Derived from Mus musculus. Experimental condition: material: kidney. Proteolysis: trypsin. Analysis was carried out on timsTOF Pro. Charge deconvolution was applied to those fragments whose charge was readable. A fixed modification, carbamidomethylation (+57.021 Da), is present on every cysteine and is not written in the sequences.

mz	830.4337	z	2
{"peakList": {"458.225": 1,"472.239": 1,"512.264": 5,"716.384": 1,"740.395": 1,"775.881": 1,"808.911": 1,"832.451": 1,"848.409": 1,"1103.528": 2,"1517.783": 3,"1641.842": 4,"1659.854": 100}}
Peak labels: 512.264 is y4, 1103.528 is y9, 1517.783 is y12 +SLK(hib), 740.395 is b7-H2O, 1659.854 is precursor
Best candidate: AASLK(hib)SNYNLPMHK
P(correct): 0.35
Close rivals: other (prob. 0.65)
Measured neutral mass: 1658.853 Da